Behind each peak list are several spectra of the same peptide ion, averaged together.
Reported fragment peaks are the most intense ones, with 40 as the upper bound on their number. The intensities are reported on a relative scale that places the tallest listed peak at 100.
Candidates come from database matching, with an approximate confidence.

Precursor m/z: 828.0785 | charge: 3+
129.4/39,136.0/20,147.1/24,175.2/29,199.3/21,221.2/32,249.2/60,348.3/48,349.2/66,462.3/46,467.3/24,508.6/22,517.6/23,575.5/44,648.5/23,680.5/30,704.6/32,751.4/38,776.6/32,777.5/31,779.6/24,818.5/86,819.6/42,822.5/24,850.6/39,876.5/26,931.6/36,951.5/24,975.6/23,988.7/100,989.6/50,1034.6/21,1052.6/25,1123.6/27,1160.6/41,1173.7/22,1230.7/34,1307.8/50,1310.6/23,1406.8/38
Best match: KGYSWEVTTAEGGQGLNELLSSR - 0.99
Calculated mass: 2481.2136 Da; Bonds covered: 13 of 22; Order taken from the database: K1-E6, G13-Q14, L20-R23
Peak identities:
m/z 136.0: immonium Y
m/z 349.2: y3 or b3
m/z 462.3: y4
m/z 467.3: b8-H2O++
m/z 575.5: y5
m/z 680.5: y13++
m/z 704.6: y6
m/z 751.4: b6
m/z 776.6: b15++
m/z 818.5: y7
m/z 819.6: y7 isotope
m/z 850.6: b7
m/z 931.6: y8
m/z 951.5: b8
m/z 988.7: y9
m/z 989.6: y9 isotope
m/z 1034.6: b9-H2O
m/z 1052.6: b9
m/z 1123.6: b10
m/z 1173.7: y11
m/z 1230.7: y12

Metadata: The sample under study is from Zea mays. Which fragmentation method? HCD. Low-resolution MS/MS; allow 0.5 m/z on fragment masses.